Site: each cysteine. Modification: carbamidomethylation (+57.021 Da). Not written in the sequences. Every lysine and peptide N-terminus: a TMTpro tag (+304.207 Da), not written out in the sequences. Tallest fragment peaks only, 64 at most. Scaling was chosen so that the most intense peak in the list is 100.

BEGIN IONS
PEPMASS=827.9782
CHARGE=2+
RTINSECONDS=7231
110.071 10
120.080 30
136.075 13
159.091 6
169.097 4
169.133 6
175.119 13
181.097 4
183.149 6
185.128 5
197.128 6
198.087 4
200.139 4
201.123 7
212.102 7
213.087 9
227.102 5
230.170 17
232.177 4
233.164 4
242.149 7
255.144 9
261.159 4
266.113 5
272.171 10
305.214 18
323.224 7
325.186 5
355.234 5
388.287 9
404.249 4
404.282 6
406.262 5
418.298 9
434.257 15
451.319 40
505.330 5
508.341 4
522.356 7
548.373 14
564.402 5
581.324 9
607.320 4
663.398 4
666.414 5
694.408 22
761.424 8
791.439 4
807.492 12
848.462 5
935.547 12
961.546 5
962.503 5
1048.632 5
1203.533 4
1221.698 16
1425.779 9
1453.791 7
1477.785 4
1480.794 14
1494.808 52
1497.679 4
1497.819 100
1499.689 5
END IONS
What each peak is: y1 175.119, y2 272.171, y5 607.320, y7 848.462, y8 961.546, y10 1221.698, b1 434.257, b2 581.324, b3 694.408, b4 807.492, b5 935.547, b6 1048.632, y2-NH3 255.144, a1 406.262, a3 666.414, int LIQ 355.234, Imm-F 120.080, intact tag 305.214
Matches:
- EFLIQIFSTPR	0.99
Formula: C72[13C]7H124N16[15N]2O20 | Calculated monoisotopic mass: 1653.9415 Da | Share of listed intensity explained: 30% | Bond coverage: 8 of 10 | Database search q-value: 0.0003 | Stretches of unproven order: F7-T9

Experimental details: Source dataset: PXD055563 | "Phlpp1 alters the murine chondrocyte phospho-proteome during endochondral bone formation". Taxonomy: Mus musculus. The protease here was trypsin. The peptides were measured on Orbitrap Fusion Lumos.